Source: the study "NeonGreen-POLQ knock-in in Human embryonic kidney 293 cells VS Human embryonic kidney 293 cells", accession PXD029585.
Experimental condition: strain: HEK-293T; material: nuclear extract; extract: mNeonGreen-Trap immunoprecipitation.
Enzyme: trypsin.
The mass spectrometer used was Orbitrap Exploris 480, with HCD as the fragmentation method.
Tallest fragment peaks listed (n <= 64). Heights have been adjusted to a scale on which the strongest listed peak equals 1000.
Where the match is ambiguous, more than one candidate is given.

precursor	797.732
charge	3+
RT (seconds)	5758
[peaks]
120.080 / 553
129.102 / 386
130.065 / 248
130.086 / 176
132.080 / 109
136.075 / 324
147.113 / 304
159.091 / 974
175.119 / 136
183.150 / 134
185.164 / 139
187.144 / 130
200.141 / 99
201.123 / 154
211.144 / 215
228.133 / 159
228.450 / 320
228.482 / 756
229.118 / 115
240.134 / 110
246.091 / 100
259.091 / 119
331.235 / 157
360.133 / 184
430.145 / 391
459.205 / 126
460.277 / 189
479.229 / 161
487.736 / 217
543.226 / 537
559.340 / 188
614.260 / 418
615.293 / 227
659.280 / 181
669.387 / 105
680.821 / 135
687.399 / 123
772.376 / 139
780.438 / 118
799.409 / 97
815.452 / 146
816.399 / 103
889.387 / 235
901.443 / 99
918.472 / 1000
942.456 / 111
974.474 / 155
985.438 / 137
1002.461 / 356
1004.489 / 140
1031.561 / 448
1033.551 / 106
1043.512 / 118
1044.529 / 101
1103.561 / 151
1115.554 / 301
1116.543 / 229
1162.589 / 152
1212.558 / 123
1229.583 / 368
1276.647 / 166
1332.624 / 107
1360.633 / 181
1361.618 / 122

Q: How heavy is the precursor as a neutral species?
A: It comes to 2390.174 Da, via (m/z − 1.00728) × 3.

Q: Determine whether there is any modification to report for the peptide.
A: Negative.

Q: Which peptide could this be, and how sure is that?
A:
  WTEDRNSLLNMICQQVEAIK 0.99

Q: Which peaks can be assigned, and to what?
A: 129.10 is y1-H2O; 130.09 is y1-NH3; 147.11 is y1; 159.09 is W immonium; 200.14 is internal-LN-CO; 201.12 is internal-SL; 228.13 is internal-LN; 229.12 is internal-VE; 246.09 is internal-NM; 331.24 is y3; 360.13 is internal-CQQ; 459.21 is internal-CQQV; 460.28 is y4; 559.34 is y5; 615.29 is b10(2+); 669.39 is y6-H2O; 680.82 is b11(2+); 687.40 is y6; 815.45 is y7; 889.39 is b7; 901.44 is y8-NH3; 918.47 is y8; 974.47 is a8; 985.44 is b8-NH3; 1002.46 is b8; 1031.56 is y9; 1043.51 is y18-H2O(2+); 1115.55 is b9; 1162.59 is y10; 1212.56 is b10-NH3; 1229.58 is b10; 1276.65 is y11; 1360.63 is b11

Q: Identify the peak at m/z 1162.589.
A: Peak m/z 1162.589 -> y10: the last 10 residues (MICQQVEAIK), charge 1+.

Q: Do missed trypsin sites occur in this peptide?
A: 1 in total, after R5.

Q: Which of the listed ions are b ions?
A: b7, b8, b9, b10 and b11.

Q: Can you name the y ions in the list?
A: y1, y3, y4, y5, y6, y7, y8, y9, y10 and y11.